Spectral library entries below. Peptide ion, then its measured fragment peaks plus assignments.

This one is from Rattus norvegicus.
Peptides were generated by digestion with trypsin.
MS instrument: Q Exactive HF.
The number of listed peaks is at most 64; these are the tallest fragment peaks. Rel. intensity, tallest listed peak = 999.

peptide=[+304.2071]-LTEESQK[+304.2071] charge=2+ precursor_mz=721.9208
* 1442.836 -> 999 (prec)
* 1285.709 -> 748
* 1281.696 -> 620
* 451.320 -> 138 (y1)
* 1025.543 -> 130 (y6)
* 418.298 -> 120 (b1)
* 777.432 -> 118 (b4)
* 666.410 -> 117 (y3)
* 305.214 -> 104 (tag ion)
* 1267.692 -> 100
* 230.170 -> 90
* 648.388 -> 76 (b3)
* 323.225 -> 75
* 795.452 -> 69 (y4)
* 992.522 -> 65 (b6)
* 110.071 -> 63
* 233.180 -> 63
* 864.464 -> 63 (b5)
* 1264.677 -> 60
* 1138.627 -> 56
* 390.303 -> 52 (a1)
* 1213.671 -> 51
* 924.495 -> 49 (y5)
* 1424.818 -> 48
* 1210.661 -> 43
* 519.345 -> 39 (b2)
* 579.378 -> 39 (y2)
* 1010.533 -> 34
* 1312.701 -> 33
* 388.288 -> 31
* 749.436 -> 25 (a4)
* 175.119 -> 24
* 1049.523 -> 23
* 1263.694 -> 23
* 1057.546 -> 22
* 232.177 -> 22
* 974.510 -> 20 (b6-H2O)
* 964.529 -> 18 (a6)
* 179.169 -> 16
* 348.256 -> 15
* 881.489 -> 15
* 1002.020 -> 15
* 865.405 -> 14
* 120.081 -> 13
* 906.487 -> 13 (y5-H2O)
* 869.421 -> 13
* 1130.592 -> 12
* 620.396 -> 12 (a3)
* 562.352 -> 12 (y2-NH3)
* 1255.687 -> 12
* 248.194 -> 11
* 1377.770 -> 11
* 335.149 -> 11
* 1397.808 -> 11
Confidence: 99%

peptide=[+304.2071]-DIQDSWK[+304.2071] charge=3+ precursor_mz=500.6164
* 451.319 -> 999 (y1)
* 420.241 -> 897 (b1)
* 159.091 -> 691 (immonium W)
* 533.325 -> 556 (b2)
* 776.410 -> 339 (b4)
* 637.399 -> 314 (y2)
* 550.352 -> 197
* 620.372 -> 165 (y2-NH3)
* 661.383 -> 159 (b3)
* 1194.606 -> 151
* 505.329 -> 141 (a2)
* 863.442 -> 141 (b5)
* 845.428 -> 132 (b5-H2O)
* 305.214 -> 94 (tag ion)
* 839.457 -> 91 (y4)
* 724.431 -> 90 (y3)
* 1066.548 -> 88
* 759.382 -> 87 (b4-NH3)
* 110.071 -> 77
* 170.060 -> 68
* 230.170 -> 64
* 227.066 -> 56
* 246.123 -> 54 (internal SW-CO)
* 1166.612 -> 53
* 633.392 -> 50 (a3)
* 187.086 -> 50
* 244.093 -> 42 (internal QD)
* 837.468 -> 42
* 450.317 -> 42
* 388.288 -> 41
* 579.378 -> 40
* 835.447 -> 39 (a5)
* 233.180 -> 38
* 211.086 -> 34
* 1083.574 -> 33
* 562.351 -> 29
* 821.447 -> 27 (y4-H2O)
* 120.081 -> 26
* 175.071 -> 25
* 1038.554 -> 25
* 244.163 -> 23
* 348.257 -> 22
* 1323.767 -> 22
* 274.118 -> 20 (internal SW)
* 232.177 -> 20
* 199.071 -> 20
* 937.504 -> 20
* 144.081 -> 20
* 340.149 -> 19
* 136.076 -> 19
* 323.225 -> 19
* 115.050 -> 19
* 632.393 -> 19
* 181.061 -> 17
* 1261.675 -> 17
* 1037.479 -> 17
* 1031.511 -> 16 (b6-H2O)
* 1003.514 -> 16
* 454.172 -> 16
* 440.283 -> 16
* 775.407 -> 16
* 226.082 -> 16
* 157.061 -> 16
* 532.321 -> 15
Confidence: 99%